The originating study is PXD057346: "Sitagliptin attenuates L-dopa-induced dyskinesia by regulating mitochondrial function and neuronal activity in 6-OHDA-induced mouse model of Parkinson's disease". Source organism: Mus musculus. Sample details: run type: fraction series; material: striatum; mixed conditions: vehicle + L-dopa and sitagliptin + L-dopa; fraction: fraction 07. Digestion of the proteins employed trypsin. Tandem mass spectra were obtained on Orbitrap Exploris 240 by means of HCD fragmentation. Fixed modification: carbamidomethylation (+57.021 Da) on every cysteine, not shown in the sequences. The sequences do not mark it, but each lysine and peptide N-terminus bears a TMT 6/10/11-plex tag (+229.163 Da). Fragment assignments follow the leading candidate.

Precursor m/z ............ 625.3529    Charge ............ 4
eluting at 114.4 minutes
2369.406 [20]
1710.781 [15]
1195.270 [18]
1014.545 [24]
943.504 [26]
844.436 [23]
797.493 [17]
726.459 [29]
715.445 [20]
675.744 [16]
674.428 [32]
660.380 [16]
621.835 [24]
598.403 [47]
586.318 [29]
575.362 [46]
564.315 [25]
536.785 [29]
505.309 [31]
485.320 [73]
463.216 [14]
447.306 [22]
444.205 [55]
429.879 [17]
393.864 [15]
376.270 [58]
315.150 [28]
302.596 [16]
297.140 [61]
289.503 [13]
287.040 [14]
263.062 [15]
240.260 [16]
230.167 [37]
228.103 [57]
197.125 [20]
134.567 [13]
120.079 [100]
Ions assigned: 376.270 [y1]; 447.306 [y2]; 844.436 [y5]; 943.504 [y6]; 1014.545 [y7]; 564.315 [y8(2+)]; 485.320 [b3]; 598.403 [b4]; 726.459 [b5]; 797.493 [b6]; 120.079 [immonium F]; 230.167 [intact tag]
Peptide call: IAALQAFADQLIAVD[Dehydrated]HYAK
ID confidence: 85%
Modifications: dehydration on D15
Molecular formula: C111[13C]8H186N26[15N]2O30
Mass error: -10.9 ppm
Matched intensity: 43%
Bond coverage: 10 of 18
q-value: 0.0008
Neutral mass: 2497.382 Da